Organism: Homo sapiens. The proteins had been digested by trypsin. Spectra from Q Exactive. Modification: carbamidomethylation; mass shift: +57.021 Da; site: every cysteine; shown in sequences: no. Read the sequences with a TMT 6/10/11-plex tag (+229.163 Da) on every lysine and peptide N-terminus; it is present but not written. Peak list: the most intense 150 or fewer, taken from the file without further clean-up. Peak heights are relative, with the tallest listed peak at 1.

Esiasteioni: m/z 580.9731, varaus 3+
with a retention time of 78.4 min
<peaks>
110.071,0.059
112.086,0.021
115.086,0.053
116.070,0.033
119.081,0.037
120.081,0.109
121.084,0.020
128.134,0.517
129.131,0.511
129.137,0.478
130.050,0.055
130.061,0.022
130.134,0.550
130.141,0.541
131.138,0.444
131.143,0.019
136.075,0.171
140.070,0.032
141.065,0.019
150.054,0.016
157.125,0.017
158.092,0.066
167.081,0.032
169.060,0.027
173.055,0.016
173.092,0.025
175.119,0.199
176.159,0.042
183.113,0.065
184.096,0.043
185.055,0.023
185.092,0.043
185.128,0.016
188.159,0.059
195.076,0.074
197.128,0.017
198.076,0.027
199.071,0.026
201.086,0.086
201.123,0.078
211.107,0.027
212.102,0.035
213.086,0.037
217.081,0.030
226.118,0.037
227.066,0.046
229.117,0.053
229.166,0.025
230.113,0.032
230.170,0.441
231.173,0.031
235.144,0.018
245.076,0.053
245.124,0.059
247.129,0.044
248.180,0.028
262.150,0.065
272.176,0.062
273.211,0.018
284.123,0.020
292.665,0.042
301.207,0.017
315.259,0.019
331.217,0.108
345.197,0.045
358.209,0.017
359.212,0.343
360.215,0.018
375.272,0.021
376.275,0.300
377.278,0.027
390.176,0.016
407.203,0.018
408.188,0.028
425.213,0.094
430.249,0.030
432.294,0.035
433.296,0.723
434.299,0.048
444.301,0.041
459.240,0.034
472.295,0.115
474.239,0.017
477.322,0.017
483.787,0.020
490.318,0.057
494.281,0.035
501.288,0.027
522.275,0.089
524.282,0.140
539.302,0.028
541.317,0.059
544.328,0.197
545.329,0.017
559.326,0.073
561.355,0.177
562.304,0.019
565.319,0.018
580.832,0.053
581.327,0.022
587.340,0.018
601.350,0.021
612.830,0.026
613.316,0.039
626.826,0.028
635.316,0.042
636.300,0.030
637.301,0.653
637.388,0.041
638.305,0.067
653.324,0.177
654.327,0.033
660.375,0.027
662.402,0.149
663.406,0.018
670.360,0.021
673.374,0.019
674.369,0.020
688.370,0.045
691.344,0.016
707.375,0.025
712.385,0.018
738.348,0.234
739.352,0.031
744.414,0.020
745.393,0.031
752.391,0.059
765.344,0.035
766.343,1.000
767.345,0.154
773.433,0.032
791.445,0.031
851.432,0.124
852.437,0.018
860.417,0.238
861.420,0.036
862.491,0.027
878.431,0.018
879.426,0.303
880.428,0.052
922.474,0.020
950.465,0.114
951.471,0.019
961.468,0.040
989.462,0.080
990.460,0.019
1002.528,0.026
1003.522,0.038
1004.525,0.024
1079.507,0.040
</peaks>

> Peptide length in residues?
11 amino acid residues.

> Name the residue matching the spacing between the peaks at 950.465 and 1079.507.
Between the peaks lies a gap of 129.042, matching glutamate (E), for which the residue mass is 129.043.

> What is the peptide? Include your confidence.
EYDELAETQGK (confidence 0.99)

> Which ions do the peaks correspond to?
128.13 = tag reporter, 129.13 = tag reporter, 129.14 = tag reporter, 130.13 = tag reporter, 130.14 = tag reporter, 131.14 = tag reporter, 131.14 = tag reporter, 136.08 = imm. Y, 173.09 = int AE-CO, 185.13 = int LA, 201.09 = int AE, 212.10 = int TQ-H2O, 217.08 = int DE-CO, 227.07 = int DE-H2O, 230.11 = int TQ, 230.17 = tag ion, 231.17 = tag ion iso1, 245.08 = int DE, 331.22 = a1, 359.21 = b1, 360.22 = b1 iso1, 376.28 = y1, 377.28 = y1 iso1, 433.30 = y2, 434.30 = y2 iso1, 494.28 = a2, 522.28 = b2, 544.33 = y3-NH3, 545.33 = y3-NH3 iso1, 561.36 = y3, 637.30 = b3, 638.31 = b3 iso1, 662.40 = y4, 663.41 = y4 iso1, 738.35 = a4, 739.35 = a4 iso1, 766.34 = b4, 767.35 = b4 iso1, 773.43 = y5-H2O, 791.45 = y5, 851.43 = a5, 852.44 = a5 iso1, 879.43 = b5, 880.43 = b5 iso1, 922.47 = a6, 950.47 = b6, 951.47 = b6 iso1, 1079.51 = b7

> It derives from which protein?
Lysine-specific histone demethylase 1A (KDM1A, O60341), residues 493 to 503.